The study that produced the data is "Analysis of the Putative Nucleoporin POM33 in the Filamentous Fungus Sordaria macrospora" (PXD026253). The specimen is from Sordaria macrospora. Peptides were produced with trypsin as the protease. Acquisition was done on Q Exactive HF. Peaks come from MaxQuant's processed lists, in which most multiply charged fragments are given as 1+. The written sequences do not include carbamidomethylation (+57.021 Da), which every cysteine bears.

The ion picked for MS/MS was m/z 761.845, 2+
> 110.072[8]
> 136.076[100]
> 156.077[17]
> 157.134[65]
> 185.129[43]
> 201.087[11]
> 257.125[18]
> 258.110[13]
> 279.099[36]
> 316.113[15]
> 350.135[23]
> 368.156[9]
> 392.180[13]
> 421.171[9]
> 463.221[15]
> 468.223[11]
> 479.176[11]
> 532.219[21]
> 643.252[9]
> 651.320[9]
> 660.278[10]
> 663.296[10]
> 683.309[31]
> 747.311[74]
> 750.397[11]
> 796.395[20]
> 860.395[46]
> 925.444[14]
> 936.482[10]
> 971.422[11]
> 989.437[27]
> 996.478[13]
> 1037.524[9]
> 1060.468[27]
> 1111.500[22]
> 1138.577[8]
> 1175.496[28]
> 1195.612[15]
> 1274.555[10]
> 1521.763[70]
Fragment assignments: y1+ 156.077, y2+ 257.125, y4+ 532.219, y5+ 660.278, y6+ 747.311, y7+ 860.395, y8+ 989.437, y9+ 1060.468, y10+ 1175.496, b2+ 185.129, b4+ 463.221, b6+ 663.296, y3-NH3+ 368.156, y4-CH4SO+ 468.223, y5-NH3+ 643.252, y6-CH4SO+ 683.309, y7-CH4SO+ 796.395, y8-CH4SO+ 925.444, y8-H2O+ 971.422, y9-CH4SO+ 996.478, y10-CH4SO+ 1111.500, a2+ 157.134, int(AE) 201.087, int(YD) 279.099, int(DAE) 316.113, int(YDA) 350.135, int(LYD) 392.180, int(YDAE) 479.176, imm. H 110.072, imm. Y 136.076
Call: ALYDAELSQM[+15.9949]QTH
Probability correct: 99%
Alternatives: nothing close
Chemical formula: C64H99N17O24S; Calculated mass: 1521.6770 Da; Explained intensity: 82%; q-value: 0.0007; Cleavage: one end was not made by the enzyme; Order not fixed by the main ion series: A1-L2, M10-Q11